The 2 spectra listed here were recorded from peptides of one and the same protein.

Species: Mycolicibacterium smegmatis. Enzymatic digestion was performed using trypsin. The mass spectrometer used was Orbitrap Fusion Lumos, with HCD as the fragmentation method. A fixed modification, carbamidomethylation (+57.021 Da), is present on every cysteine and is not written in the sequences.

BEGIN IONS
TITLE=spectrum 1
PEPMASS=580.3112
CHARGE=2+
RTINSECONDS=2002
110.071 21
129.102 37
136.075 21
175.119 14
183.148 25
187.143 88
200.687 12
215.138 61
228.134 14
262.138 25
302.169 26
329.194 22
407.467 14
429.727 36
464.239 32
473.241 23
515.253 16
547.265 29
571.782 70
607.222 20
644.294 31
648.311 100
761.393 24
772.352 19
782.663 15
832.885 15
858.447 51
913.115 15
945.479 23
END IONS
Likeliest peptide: TLSPITSMPGR
P(correct): 0.99
Ion assignments:
- 175.119: y1
- 329.194: y3
- 547.265: y5
- 648.311: y6
- 761.393: y7
- 858.447: y8
- 429.727: y8^2+
- 945.479: y9
- 473.241: y9^2+
- 215.138: b2
- 302.169: b3
- 464.239: y9-H2O^2+
- 187.143: a2

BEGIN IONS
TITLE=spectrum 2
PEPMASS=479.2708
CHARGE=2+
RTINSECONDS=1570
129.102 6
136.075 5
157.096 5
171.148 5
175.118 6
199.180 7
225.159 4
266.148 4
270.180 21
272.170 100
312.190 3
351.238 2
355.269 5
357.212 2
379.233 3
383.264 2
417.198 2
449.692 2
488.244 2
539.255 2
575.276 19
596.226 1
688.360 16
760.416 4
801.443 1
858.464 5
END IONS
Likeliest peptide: VGIISTDPR
P(correct): 0.99
Ion assignments:
- 175.118: y1
- 272.170: y2
- 488.244: y4
- 575.276: y5
- 688.360: y6
- 801.443: y7
- 858.464: y8
- 157.096: b2
- 270.180: b3
- 383.264: b4
- 129.102: a2
- 355.269: a4
- 417.198: internal ISTD

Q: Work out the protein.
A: Molybdopterin molybdenumtransferase (moeA1, I7GE74).

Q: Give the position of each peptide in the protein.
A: VGIISTDPR (225-233), TLSPITSMPGR (338-348).

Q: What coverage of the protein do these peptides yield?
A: The coverage comes to 20 of 415 residues, or 5%.